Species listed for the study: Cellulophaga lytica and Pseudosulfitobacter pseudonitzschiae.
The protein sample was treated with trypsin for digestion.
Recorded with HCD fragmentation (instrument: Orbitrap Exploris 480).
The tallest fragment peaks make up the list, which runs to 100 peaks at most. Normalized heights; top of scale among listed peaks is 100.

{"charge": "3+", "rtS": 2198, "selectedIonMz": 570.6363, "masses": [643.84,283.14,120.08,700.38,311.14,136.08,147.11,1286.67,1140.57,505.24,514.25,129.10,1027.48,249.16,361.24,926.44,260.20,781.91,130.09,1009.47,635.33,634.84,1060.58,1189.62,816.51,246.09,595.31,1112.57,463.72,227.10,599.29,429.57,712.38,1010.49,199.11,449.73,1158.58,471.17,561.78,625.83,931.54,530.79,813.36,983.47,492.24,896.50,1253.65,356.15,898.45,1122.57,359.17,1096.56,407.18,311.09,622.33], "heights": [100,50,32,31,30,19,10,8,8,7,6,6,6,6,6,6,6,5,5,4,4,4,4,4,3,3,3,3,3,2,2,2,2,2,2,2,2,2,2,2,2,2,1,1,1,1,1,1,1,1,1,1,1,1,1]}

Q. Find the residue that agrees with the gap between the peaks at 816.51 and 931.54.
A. A residue mass of 115.03, that of aspartate (D), matches the observed gap of 115.03.

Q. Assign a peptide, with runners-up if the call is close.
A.
  FYIPEEDRWITLK (prob. 0.99)

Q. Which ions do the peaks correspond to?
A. 120.08 -> immonium F | 129.10 -> y1-H2O | 130.09 -> y1-NH3 | 136.08 -> immonium Y | 147.11 -> y1 | 199.11 -> int(PE-CO) | 227.10 -> int(PE) | 260.20 -> y2 | 283.14 -> a2 | 311.14 -> b2 | 356.15 -> int(PEE) | 361.24 -> y3 | 429.57 -> y10+++ | 471.17 -> int(PEED) | 530.79 -> y8++ | 595.31 -> y9++ | 634.84 -> y10-H2O++ | 635.33 -> y10-NH3++ | 643.84 -> y10++ | 700.38 -> y11++ | 781.91 -> y12++ | 813.36 -> int(PEEDRW) | 816.51 -> y6 | 931.54 -> y7 | 1060.58 -> y8 | 1189.62 -> y9 | 1286.67 -> y10